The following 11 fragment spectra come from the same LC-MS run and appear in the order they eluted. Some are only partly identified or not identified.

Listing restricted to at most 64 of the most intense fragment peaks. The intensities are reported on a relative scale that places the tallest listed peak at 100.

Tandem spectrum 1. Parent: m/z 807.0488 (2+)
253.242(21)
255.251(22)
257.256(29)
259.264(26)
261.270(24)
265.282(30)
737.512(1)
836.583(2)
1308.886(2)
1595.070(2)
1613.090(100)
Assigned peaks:
ion	m/z
b1 +(+304.21)-K(+304.21)	737.512
b2 +V	836.583
p	1613.090
Sequence: (+304.21)-K(+304.21)VGIVGK(+304.21)
Match confidence: fairly confident
Next best: -
Modified residues: a TMTpro tag on the N-terminus, a TMTpro tag on K1 and a TMTpro tag on K7 | Molecular formula: C56[13C]21H136N12[15N]6O17 | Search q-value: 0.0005 | Precursor neutral mass: 1612.083 Da

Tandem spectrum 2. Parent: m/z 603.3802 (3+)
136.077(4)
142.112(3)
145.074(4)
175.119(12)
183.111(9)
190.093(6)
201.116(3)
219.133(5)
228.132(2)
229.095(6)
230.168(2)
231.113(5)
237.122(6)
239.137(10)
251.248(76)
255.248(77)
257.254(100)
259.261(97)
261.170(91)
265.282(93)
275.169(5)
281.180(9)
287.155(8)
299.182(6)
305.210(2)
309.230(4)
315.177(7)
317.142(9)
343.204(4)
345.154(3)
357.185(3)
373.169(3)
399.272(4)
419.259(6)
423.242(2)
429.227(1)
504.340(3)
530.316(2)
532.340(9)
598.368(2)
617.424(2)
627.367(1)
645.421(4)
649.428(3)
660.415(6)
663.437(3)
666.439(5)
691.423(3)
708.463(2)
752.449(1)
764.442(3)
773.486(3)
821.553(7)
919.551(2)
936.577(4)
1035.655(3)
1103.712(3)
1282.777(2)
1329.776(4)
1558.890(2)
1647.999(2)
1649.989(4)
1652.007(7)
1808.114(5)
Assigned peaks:
ion	m/z
y1 +R	175.119
y3 +TK(+304.21)	708.463
y4 +L	821.553
y5 +D	936.577
y6 +V	1035.655
b1 +(+304.21)-N	419.259
b2 +L	532.340
b3 +L	645.421
b4 +Q	773.486
y5-NH3	919.551
a2	504.340
a3	617.424
p	1808.114
Sequence: (+304.21)-NLLQVDLTK(+304.21)R
Match confidence: fairly confident
Next best: -
Modified residues: a TMTpro tag on the N-terminus and a TMTpro tag on K9 | Molecular formula: C68[13C]14H144N18[15N]4O22 | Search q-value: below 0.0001 | Precursor neutral mass: 1807.119 Da

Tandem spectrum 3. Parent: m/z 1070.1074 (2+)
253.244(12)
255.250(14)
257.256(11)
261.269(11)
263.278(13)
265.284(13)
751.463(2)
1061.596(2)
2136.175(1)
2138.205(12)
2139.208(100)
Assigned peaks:
ion	m/z
y5	751.463
p-NH3++	1061.596
p	2139.208
Sequence: (+304.21)-ALQSNSPMAALAATGK(+304.21)
Match confidence: tentative
Next best: -
Precursor neutral mass: 2138.200 Da

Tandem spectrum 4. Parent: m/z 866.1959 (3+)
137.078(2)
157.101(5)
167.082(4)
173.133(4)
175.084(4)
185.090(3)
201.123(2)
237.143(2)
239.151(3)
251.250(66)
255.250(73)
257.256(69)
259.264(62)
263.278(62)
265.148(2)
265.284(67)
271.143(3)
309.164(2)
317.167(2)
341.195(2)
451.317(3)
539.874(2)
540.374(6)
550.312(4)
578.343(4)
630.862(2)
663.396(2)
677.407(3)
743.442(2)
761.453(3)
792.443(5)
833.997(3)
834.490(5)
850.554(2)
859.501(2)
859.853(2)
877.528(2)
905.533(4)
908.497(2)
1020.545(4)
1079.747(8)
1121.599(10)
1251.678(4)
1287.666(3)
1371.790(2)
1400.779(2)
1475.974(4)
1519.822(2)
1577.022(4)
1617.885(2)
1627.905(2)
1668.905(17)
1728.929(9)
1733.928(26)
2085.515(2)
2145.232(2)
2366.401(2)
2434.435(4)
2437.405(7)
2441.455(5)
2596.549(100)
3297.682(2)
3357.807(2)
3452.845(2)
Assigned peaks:
ion	m/z
y1 +K(+304.21)	451.317
y4 +PVK(+304.21)	1079.747
y4++	540.374
y8	1475.974
y9 +T	1577.022
b3 +(+304.21)-STG	550.312
b4 +L	663.396
b5 +E	792.443
b6 +L	905.533
b7 +D	1020.545
b8 +T	1121.599
b10-H2O	1287.666
a6	877.528
p	2596.549
Sequence: (+304.21)-STGLELDTPSLVPVK(+304.21)K(+304.21)
Match confidence: fairly confident
Next best: -
Modified residues: a TMTpro tag on the N-terminus, a TMTpro tag on K15 and a TMTpro tag on K16 | Molecular formula: C99[13C]21H205N21[15N]6O34 | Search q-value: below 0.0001 | Precursor neutral mass: 2595.566 Da

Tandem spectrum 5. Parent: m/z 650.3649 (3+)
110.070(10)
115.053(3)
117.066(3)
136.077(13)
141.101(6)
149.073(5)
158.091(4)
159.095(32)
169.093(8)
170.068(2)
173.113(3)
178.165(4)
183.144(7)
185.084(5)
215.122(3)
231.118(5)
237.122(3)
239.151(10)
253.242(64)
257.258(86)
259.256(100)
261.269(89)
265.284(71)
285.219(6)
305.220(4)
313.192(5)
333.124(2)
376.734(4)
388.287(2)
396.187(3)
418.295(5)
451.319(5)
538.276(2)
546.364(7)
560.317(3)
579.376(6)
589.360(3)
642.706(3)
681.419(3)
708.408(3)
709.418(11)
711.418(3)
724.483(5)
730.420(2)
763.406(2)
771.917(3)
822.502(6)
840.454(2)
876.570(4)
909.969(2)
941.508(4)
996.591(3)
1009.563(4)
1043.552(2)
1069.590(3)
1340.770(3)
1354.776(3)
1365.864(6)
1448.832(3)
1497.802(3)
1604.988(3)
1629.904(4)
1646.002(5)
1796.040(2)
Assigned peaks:
ion	m/z
y1 +K(+304.21)	451.319
y2 +Q	579.376
y4 +TC(+57.02)	840.454
y5 +T	941.508
b1 +(+304.21)-L	418.295
b3 +QY	709.418
b4 +L	822.502
a3	681.419
Y immonium	136.077
Sequence: (+304.21)-LQYLWTTC(+57.02)QK(+304.21)
Match confidence: fairly confident
Next best: -
Modified residues: a TMTpro tag on the N-terminus, carbamidomethylation on C8 and a TMTpro tag on K10 | Molecular formula: C77[13C]14H143N17[15N]4O23S | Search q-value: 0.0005 | Precursor neutral mass: 1948.073 Da

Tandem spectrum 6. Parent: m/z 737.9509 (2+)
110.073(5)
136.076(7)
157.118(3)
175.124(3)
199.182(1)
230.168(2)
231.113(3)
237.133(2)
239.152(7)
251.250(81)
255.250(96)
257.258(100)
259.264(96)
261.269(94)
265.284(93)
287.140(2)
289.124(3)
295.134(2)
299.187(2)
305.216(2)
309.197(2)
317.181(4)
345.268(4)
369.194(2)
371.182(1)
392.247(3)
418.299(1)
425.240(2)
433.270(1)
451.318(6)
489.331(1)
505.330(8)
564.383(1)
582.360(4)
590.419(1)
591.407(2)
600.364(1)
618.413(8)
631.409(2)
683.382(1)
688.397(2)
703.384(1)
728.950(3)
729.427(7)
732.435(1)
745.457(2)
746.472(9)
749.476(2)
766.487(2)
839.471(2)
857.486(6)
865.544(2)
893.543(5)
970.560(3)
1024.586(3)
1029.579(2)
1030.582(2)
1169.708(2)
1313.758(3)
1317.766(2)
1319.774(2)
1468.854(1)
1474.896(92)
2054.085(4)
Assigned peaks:
ion	m/z
y1 +K(+304.21)	451.318
y2 +M	582.360
y3 +F	729.427
y4 +Q	857.486
b1 +(+304.21)-S	392.247
b2 +L	505.330
b3 +I	618.413
b4 +Q	746.472
b5 +F	893.543
b6 +M	1024.586
y4-H2O	839.471
a3	590.419
a5	865.544
p-H2O++	728.950
p	1474.896
cleaved tag	305.216
Sequence: (+304.21)-SLIQFMK(+304.21)
Match confidence: fairly confident
Next best: -
Modified residues: a TMTpro tag on the N-terminus and a TMTpro tag on K7 | Molecular formula: C56[13C]14H117N11[15N]4O16S | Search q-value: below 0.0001 | Precursor neutral mass: 1473.887 Da

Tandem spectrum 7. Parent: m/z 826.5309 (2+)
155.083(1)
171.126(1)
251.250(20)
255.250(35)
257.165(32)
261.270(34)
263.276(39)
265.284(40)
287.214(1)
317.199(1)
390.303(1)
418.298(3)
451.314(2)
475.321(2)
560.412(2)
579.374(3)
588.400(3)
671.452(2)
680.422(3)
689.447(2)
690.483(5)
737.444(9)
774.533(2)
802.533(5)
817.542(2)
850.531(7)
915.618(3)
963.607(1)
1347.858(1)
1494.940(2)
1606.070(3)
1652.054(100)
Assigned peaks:
ion	m/z
y1 +K(+304.21)	451.314
y3 +GA	579.374
y4 +T	680.422
y5 +G	737.444
y6 +L	850.531
y7 +I	963.607
b1 +(+304.21)-I	418.298
b2 +G	475.321
b3 +I	588.400
b4 +T	689.447
b5 +I	802.533
b6 +L	915.618
a1	390.303
a3	560.412
a5	774.533
p	1652.054
Sequence: (+304.21)-IGITILGTGAK(+304.21)
Match confidence: fairly confident
Next best: -
Modified residues: a TMTpro tag on the N-terminus and a TMTpro tag on K11 | Molecular formula: C63[13C]14H136N14[15N]4O20 | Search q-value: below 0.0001 | Precursor neutral mass: 1651.047 Da

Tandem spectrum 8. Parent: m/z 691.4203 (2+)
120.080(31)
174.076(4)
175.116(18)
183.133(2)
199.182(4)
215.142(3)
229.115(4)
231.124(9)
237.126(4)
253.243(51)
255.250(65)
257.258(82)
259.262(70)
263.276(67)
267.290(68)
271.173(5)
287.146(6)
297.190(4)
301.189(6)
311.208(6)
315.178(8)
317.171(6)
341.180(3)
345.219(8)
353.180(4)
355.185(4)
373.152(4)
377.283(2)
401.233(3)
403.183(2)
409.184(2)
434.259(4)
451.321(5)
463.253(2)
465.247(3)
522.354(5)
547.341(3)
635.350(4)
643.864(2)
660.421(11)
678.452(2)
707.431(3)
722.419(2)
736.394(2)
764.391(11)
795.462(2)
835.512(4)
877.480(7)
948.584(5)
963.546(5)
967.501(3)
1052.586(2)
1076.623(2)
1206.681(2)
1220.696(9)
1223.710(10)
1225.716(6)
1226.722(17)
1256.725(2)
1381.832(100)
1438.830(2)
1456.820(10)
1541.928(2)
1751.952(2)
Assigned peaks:
ion	m/z
y1 +R	175.116
y6	722.419
y7 +L	835.512
y8 +L	948.584
b1 +(+304.21)-E	434.259
b2 +L	547.341
b3 +L	660.421
y2-NH3	271.173
b6-H2O	963.546
b7-H2O	1076.623
p	1381.832
F immonium	120.080
Sequence: (+304.21)-ELLFSSLLR
Match confidence: fairly confident
Next best: -
Modified residues: a TMTpro tag on the N-terminus | Molecular formula: C58[13C]7H109N13[15N]2O17 | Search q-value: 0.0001 | Precursor neutral mass: 1380.826 Da

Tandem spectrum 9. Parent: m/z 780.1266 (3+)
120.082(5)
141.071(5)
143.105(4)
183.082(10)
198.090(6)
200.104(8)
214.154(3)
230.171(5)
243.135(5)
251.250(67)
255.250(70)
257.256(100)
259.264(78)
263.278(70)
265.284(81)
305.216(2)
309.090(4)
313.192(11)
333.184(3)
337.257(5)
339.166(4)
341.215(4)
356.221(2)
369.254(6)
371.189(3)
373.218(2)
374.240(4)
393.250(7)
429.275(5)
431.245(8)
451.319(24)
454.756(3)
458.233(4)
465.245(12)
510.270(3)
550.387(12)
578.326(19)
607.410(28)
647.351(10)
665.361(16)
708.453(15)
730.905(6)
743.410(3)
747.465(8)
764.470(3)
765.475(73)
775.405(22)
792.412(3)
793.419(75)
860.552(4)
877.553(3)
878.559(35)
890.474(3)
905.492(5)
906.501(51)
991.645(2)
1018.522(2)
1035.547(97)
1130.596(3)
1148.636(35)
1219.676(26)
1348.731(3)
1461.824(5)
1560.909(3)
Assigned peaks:
ion	m/z
y1 +K(+304.21)	451.319
y2 +V	550.387
y3 +G	607.410
y4 +T	708.453
y5 +G	765.475
y6 +I	878.559
y7 +L	991.645
b1 +(+304.21)-C(+57.02)	465.245
b2 +I	578.326
b3 +S	665.361
b4 +Q	793.419
b5 +L	906.501
b6 +E	1035.547
b7 +L	1148.636
b8 +A	1219.676
y5-H2O	747.465
y5-H2O++	374.240
y6-H2O	860.552
y12-H2O++	764.470
b3-H2O	647.351
b4-H2O	775.405
b6-NH3	1018.522
internal AQ	200.104
internal LE	243.135
internal QLE	371.189
cleaved tag	305.216
Sequence: (+304.21)-C(+57.02)ISQLELAQLIGTGVK(+304.21)
Match confidence: confident
Next best: -
Modified residues: a TMTpro tag on the N-terminus, carbamidomethylation on C1 and a TMTpro tag on K16 | Molecular formula: C91[13C]14H182N22[15N]4O30S | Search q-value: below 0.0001 | Precursor neutral mass: 2337.358 Da

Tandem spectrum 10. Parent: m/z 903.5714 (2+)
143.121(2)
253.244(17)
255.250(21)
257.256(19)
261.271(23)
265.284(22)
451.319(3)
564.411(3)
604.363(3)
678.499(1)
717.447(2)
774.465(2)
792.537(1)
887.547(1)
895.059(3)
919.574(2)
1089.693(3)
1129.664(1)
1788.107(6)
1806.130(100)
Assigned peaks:
ion	m/z
y1 +K(+304.21)	451.319
y2 +L	564.411
y5 +QNL	919.574
y7 +GL	1089.693
b3 +(+304.21)-EGL	604.363
b4 +L	717.447
b5 +G	774.465
b6 +L	887.547
b8 +QN	1129.664
p-NH3++	895.059
p	1806.130
Sequence: (+304.21)-EGLLGLQNLLK(+304.21)
Match confidence: fairly confident
Next best: -
Modified residues: a TMTpro tag on the N-terminus and a TMTpro tag on K11 | Molecular formula: C70[13C]14H146N16[15N]4O22 | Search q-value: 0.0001 | Precursor neutral mass: 1805.128 Da

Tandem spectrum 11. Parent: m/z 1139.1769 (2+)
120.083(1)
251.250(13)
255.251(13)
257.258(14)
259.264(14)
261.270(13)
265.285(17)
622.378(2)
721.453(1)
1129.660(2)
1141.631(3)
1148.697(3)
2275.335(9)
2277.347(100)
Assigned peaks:
ion	m/z
y7	1129.660
b3 +(+304.21)-GIF	622.378
b4 +V	721.453
b8	1148.697
p	2277.347
F immonium	120.083
Sequence: (+304.21)-GIFVQSVLPYFVATK(+304.21)
Match confidence: tentative
Next best: -
Precursor neutral mass: 2276.339 Da

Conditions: The sample was sourced from Cricetulus griseus. The sample: run type: fraction series; strain: CHO-K1 GS; material: cells; extract: tryptic peptides, high pH reversed-phase fraction; fraction: fraction 4. Digest: trypsin. The peptides were measured on timsTOF Pro.